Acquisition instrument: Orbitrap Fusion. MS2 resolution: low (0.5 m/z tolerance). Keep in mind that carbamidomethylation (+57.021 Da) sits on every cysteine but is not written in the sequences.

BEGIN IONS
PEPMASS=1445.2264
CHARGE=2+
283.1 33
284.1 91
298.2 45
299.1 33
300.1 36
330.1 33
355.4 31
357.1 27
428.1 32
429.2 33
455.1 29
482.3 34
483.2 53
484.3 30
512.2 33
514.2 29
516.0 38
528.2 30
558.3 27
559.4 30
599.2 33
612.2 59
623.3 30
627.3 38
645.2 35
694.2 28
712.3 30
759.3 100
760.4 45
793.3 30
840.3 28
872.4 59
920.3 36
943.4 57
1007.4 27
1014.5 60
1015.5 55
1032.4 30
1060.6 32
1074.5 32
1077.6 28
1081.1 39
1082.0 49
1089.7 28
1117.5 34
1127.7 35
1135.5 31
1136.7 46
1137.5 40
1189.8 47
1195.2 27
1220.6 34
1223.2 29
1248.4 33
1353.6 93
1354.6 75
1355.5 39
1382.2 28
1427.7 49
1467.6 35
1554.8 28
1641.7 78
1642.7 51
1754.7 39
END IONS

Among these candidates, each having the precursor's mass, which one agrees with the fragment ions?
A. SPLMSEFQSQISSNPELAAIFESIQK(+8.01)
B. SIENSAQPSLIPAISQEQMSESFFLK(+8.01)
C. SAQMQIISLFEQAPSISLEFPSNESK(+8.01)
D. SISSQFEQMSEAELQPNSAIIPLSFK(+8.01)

Final answer: A, SPLMSEFQSQISSNPELAAIFESIQK(+8.01). b and y ions matched in the spectrum: 21 for A, 3 for B, 2 for C and 2 for D.

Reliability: 0.99
Fragment annotation: [(283.1, "y2"), (298.2, "b3"), (429.2, "b4"), (483.2, "y4"), (516.0, "b5"), (612.2, "y5"), (645.2, "b6"), (759.3, "y6"), (760.4, "y6 iso1"), (872.4, "y7"), (920.3, "b8"), (943.4, "y8"), (1007.4, "b9"), (1014.5, "y9"), (1117.5, "b10-H2O"), (1127.7, "y10"), (1135.5, "b10"), (1248.4, "b11"), (1353.6, "y12"), (1354.6, "y12 iso1"), (1467.6, "y13"), (1554.8, "y14"), (1641.7, "y15"), (1642.7, "y15 iso1"), (1754.7, "y16")]